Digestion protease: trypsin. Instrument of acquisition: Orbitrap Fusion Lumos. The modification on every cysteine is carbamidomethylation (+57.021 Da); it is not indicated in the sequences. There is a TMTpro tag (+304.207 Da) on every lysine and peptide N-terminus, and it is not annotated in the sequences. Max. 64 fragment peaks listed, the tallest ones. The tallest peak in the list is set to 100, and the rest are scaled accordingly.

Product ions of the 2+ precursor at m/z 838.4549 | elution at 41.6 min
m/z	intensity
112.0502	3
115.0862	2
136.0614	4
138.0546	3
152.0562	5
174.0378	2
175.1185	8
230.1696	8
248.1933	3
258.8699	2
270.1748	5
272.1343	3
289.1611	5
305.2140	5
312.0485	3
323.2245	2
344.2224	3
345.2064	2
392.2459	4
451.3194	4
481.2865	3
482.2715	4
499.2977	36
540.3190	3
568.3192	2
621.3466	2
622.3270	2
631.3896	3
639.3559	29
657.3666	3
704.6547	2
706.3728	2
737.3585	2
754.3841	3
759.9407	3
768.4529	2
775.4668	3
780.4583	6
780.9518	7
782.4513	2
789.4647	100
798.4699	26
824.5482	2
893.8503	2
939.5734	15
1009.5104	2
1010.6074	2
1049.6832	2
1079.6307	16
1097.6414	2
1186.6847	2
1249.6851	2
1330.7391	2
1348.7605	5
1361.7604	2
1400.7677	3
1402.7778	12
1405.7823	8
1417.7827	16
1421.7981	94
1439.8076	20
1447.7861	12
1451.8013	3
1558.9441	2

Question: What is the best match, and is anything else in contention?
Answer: SKDAS[Phospho]PINR
Confidence: 99%

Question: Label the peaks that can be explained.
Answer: 175.1185 -> y1 | 272.1343 -> y2-NH3 | 289.1611 -> y2 | 305.2140 -> tag ion | 392.2459 -> b1 | 481.2865 -> y4-H2O | 482.2715 -> y4-NH3 | 499.2977 -> y4 | 540.3190 -> b5-H3PO4++ | 568.3192 -> y5-H3PO4 | 639.3559 -> y6-H3PO4 | 754.3841 -> y7-H3PO4 | 789.4647 -> prec-H3PO4++ | 824.5482 -> b2 | 939.5734 -> b3 | 1010.6074 -> b4 | 1079.6307 -> b5-H3PO4 | 1186.6847 -> y8-H3PO4